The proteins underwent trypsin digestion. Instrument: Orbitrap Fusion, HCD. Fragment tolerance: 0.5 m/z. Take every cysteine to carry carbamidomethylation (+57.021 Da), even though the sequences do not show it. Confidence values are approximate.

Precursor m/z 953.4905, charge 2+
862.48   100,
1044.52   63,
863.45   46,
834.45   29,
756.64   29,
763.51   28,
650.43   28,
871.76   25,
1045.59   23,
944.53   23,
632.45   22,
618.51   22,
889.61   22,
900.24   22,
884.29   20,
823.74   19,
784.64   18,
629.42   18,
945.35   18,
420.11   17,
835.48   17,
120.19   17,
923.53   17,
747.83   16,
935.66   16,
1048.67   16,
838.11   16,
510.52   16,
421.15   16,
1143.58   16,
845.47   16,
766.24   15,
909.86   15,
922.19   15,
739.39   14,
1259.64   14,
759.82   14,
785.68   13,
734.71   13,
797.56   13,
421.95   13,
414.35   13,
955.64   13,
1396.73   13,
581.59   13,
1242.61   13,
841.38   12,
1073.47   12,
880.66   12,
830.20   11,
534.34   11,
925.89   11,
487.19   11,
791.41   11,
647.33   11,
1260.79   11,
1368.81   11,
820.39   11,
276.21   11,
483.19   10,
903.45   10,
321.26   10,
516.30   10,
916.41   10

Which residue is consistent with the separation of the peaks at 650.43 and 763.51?
The spacing comes out at 113.08. That corresponds to leucine or isoleucine (L/I), residue mass 113.08.

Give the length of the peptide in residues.
It has 16 residues.

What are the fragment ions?
120.19 is F immonium, 414.35 is b4, 510.52 is y4, 632.45 is b6-18, 647.33 is y5, 650.43 is b6, 763.51 is b7, 845.47 is b8-17, 862.48 is b8, 863.45 is b8 13C, 880.66 is b15(2+), 944.53 is precursor-18(2+), 1044.52 is y8, 1045.59 is y8 13C, 1143.58 is y9, 1242.61 is b11-17, 1259.64 is b11, 1260.79 is b11 13C, 1396.73 is b12

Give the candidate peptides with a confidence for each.
RGAEVHLVPWNHDFTK, high, 99%